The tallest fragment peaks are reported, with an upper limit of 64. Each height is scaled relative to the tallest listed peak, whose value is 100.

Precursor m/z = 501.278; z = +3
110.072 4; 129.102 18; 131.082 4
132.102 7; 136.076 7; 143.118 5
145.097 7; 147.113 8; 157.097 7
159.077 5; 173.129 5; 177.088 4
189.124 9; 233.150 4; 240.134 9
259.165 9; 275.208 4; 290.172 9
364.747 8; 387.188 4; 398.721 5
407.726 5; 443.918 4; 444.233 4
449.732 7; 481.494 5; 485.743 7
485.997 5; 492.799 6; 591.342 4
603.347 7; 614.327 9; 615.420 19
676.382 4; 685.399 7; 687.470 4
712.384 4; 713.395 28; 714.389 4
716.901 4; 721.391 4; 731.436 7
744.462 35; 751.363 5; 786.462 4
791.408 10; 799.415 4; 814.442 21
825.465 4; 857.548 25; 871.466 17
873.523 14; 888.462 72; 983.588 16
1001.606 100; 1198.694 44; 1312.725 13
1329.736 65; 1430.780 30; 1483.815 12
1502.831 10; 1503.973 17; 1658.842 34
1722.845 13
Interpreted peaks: 147.113 is y1 +K, 275.208 is y2 +K, 159.077 is b2 +GT, 387.188 is b4 +VE, 129.102 is y1-H2O, 714.389 is y12-NH3^2, 240.134 is b3-H2O, 131.082 is a2
ID: GTVEEEIIERAKK
Confidence: 90%
Bond coverage: 4 of 12 | Order not shown by the fragments: G1-T2, V3-E4, E5-A11
Probably co-isolated: ATMYTRYKIVQK/3 at m/z 501.28, with 615.420 is y5, 1198.694 is y9, 1329.736 is y10, 1430.780 is y11

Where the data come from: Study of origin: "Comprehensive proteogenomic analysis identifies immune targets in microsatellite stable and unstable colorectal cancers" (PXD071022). Source species: Homo sapiens. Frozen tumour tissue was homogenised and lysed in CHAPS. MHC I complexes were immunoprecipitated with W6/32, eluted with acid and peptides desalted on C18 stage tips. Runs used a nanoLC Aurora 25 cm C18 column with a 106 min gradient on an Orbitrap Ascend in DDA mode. Experimental condition: material: primary tumor tissue (colon); clinical group: colorectal adenocarcinoma; extract: HLA class I peptides (W6/32 immunoprecipitation). These are peptides measured without any protease digest. The mass spectrometer used for acquisition was Orbitrap Ascend.